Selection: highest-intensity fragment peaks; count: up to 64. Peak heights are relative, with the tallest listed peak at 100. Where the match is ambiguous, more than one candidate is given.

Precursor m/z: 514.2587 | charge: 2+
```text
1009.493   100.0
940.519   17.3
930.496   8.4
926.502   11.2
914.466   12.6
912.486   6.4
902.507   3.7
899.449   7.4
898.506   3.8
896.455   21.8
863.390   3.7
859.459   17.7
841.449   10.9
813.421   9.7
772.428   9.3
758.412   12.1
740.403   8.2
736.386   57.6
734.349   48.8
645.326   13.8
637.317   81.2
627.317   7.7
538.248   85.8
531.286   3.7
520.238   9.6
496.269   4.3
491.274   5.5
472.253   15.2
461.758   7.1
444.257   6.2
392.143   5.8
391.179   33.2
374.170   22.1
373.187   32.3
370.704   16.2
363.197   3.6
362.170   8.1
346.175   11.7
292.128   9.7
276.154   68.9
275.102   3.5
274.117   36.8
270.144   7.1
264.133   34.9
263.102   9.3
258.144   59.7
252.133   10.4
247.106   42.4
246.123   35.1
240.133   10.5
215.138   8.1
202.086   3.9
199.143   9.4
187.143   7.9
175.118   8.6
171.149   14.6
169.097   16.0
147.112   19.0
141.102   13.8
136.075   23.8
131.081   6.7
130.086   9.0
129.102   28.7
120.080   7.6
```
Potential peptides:
1. QYVVFDEK	high
Chemical formula: C48H70N10O15
Calculated monoisotopic mass: 1026.5022 Da
Mass error: +0.6 ppm
Share of listed intensity explained: 60%
Bonds covered: 7 of 7
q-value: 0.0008
Stretches of unproven order: none
Fragment assignments:
Imm-F: 120.080
y1-H2O: 129.102
y1-NH3: 130.086
Imm-Y: 136.075
y1: 147.112
int(VV-CO): 171.149
int(VV): 199.143
y2-H2O: 258.144
int(FD): 263.102
a2: 264.133
b2-H2O: 274.117
b2-NH3: 275.102
y2: 276.154
b2: 292.128
int(VFD): 362.170
a3: 363.197
b3-H2O: 373.187
b3-NH3: 374.170
y3: 391.179
int(FDE): 392.143
b4-H2O: 472.253
y4-H2O: 520.238
y4: 538.248
y5: 637.317
b6-H2O: 734.349
y6: 736.386
b7-H2O: 863.390
y7: 899.449

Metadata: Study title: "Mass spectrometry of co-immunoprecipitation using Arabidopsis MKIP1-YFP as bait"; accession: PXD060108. The origin of the sample is Arabidopsis thaliana. Sample conditions: strain: Col-0; extract: anti-YFP co-immunoprecipitate. Proteins were subjected to digestion with trypsin. Run on Q Exactive. Fragment peaks have been charge-reduced to 1+ wherever their charge could be determined.